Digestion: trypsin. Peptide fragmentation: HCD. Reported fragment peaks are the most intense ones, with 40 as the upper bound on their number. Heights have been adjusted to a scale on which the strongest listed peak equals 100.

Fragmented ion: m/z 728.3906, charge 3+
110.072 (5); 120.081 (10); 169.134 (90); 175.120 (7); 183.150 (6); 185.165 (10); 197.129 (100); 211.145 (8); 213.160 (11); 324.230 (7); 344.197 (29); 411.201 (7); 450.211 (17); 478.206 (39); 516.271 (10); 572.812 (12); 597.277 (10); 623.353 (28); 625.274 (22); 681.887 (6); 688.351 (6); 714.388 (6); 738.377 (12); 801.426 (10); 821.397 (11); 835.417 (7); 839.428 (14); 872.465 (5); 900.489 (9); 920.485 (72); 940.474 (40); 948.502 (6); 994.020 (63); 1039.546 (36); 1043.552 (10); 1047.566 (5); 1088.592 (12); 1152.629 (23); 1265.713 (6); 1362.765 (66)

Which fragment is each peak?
{"y1": 175.12, "y5": 623.35, "y6": 738.38, "y7": 839.43, "y8": 940.47, "y9": 1039.55, "y10": 1152.63, "y11": 1265.71, "y12": 1362.77, "y12²⁺": 681.89, "y17²⁺": 920.49, "y18²⁺": 994.02, "y19²⁺": 1043.55, "b2": 197.13, "b3": 344.20, "b8": 821.40, "b8²⁺": 411.20, "b10²⁺": 516.27, "b11²⁺": 572.81, "b14-H2O²⁺": 714.39, "a2": 169.13, "internal PL-CO": 183.15, "internal LV-CO": 185.17, "internal PL": 211.15, "internal LV": 213.16, "internal PLL": 324.23, "internal PADGH": 478.21, "immonium H": 110.07, "immonium F": 120.08}

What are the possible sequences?
PVFPADGHPLLVTTDTAYLR, secure

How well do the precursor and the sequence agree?
The calculated m/z equals 728.3880; accordingly, the error equals +3.5 ppm.